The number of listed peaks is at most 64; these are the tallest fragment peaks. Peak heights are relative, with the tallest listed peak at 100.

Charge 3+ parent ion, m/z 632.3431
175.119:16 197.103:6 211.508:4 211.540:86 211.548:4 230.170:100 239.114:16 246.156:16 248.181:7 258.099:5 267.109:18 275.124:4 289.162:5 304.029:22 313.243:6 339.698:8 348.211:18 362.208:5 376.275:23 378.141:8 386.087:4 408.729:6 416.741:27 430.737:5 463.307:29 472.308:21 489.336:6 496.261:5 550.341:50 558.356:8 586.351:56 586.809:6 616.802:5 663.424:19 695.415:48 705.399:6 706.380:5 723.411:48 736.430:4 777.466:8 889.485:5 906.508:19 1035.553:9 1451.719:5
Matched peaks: 376.275 = y1 | 463.307 = y2 | 550.341 = y3 | 663.424 = y4 | 777.466 = y5 | 906.508 = y6 | 1035.553 = y7 | 586.809 = y8 2+ | 472.308 = b2 | 586.351 = b3 | 723.411 = b4 | 362.208 = b4 2+ | 430.737 = b5 2+ | 616.802 = b8 2+ | 889.485 = y6-NH3 | 705.399 = b4-H2O | 706.380 = b4-NH3 | 558.356 = a3 | 695.415 = a4 | 239.114 = internal HE-CO | 267.109 = internal HE | 275.124 = internal HH | 230.170 = whole tag
Putative peptide: K(tmt)NNHHEENISSK(tmt)
Conf.: low
Close rivals: (tmt)-KNNHHEENISSK(tmt) (low)
The peaks do not settle the modification site.

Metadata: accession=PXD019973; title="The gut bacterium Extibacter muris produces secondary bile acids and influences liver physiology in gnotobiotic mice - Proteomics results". Taxonomy: Mus musculus. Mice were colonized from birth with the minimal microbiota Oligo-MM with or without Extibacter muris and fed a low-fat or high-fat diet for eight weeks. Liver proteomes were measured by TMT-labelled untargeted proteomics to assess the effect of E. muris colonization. The sample: material: liver. Peptides were generated by digestion with trypsin. Spectra were acquired on Q Exactive HF.